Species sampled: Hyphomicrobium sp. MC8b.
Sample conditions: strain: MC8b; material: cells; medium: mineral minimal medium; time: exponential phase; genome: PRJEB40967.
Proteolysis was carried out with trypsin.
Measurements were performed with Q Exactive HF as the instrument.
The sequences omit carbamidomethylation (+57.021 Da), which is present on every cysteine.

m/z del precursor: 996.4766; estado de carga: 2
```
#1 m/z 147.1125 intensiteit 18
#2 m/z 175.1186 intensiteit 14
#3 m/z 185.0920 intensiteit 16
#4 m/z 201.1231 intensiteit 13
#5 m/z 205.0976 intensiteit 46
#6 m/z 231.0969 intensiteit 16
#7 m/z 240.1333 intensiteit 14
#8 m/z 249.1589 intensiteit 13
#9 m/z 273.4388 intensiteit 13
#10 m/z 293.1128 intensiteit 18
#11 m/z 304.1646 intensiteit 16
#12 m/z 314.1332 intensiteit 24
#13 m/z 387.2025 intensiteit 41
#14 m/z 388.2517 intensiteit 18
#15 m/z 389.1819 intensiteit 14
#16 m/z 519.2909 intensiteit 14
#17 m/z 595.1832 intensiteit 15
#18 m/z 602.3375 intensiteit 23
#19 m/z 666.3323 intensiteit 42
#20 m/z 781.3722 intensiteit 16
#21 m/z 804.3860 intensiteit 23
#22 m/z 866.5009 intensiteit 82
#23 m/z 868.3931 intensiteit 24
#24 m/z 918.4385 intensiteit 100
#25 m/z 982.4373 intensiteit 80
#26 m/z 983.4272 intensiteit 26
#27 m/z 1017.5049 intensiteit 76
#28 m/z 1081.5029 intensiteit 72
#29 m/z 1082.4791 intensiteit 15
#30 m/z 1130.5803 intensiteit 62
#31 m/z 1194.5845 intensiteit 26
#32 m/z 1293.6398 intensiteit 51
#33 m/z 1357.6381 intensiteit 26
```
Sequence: FGVTTEYLVNSDM[+15.9949]MQIK
Posterior probability: 70%
Lower-ranked matches: FGVTTEYLVNSDMM[+15.9949]QIK (confidence 25%)
The peaks do not settle the modification site.
Measured neutral mass: 1990.939 Da
Ions assigned (top candidate): 147.1125 y1+, 388.2517 y3+, 519.2909 y4+, 666.3323 y5+, 781.3722 y6+, 868.3931 y7+, 982.4373 y8+, 1081.5029 y9+, 1194.5845 y10+, 1357.6381 y11+, 205.0976 b2+, 304.1646 b3+, 602.3375 y5-CH4SO+, 918.4385 y8-CH4SO+, 1017.5049 y9-CH4SO+, 1130.5803 y10-CH4SO+, 387.2025 b4-H2O+, 201.1231 VT internal, 231.0969 TE internal, 293.1128 EY internal